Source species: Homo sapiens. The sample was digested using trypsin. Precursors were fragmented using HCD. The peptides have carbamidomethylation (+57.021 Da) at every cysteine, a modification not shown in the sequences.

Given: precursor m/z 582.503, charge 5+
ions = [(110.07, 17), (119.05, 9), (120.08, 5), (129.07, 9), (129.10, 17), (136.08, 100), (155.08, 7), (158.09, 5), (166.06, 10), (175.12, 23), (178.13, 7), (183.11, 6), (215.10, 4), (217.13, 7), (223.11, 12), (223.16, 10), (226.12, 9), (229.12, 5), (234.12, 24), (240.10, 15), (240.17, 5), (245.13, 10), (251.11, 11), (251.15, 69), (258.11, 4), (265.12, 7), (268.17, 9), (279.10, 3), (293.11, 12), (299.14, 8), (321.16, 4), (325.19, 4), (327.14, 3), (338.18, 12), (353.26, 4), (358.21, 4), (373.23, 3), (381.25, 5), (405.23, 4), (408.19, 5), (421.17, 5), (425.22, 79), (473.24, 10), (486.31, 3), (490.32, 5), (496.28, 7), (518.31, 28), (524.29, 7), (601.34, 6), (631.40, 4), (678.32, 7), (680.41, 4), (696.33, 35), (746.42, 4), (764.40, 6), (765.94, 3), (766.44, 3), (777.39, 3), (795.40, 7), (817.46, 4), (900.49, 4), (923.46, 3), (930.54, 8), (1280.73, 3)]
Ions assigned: {"y(1)": 175.12, "y(2)": 338.18, "y(3)": 425.22, "y(4)": 524.29, "y(6)": 696.33, "y(7)": 795.40, "y(8)": 923.46, "b(2)": 251.15, "b(4)": 405.23, "b(5)": 518.31, "b(6)": 631.40, "b(7)": 746.42, "b(8)": 817.46, "b(9)": 930.54, "b(14)(2+)": 765.94, "y(1)-NH3": 158.09, "y(2)-NH3": 321.16, "y(3)-NH3": 408.19, "y(6)-H2O": 678.32, "y(7)-H2O": 777.39, "a(2)": 223.16, "a(5)": 490.32, "int. PG": 155.08, "int. VD": 215.10, "int. PF-CO": 217.13, "int. ID": 229.12, "int. EQ-H2O": 240.10, "int. PF": 245.13, "int. EQ": 258.11, "int. YE-CO": 265.12, "int. PGI": 268.17, "int. DY": 279.10, "int. YE": 293.11, "int. YY-CO": 299.14, "int. YY": 327.14, "int. PFL": 358.21, "int. KPF": 373.23, "int. PGII": 381.25, "int. YEQ": 421.17, "int. PFLD": 473.24, "int. IKPF": 486.31, "int. PGIID": 496.28, "Imm-H": 110.07, "Imm-F": 120.08, "Imm-Y": 136.08, "b(14)(2+) iso1": 766.44}
Proposed sequence: LHPGIIDAIKPFLDYYEQVDGVSYR - 0.99
PTMs: none
Chemical formula: C136H202N32O39
Intensity explained: 80%
Protein: Torsin-1B (TOR1B, O14657)
Location: 182-206
Protein's organism: Homo sapiens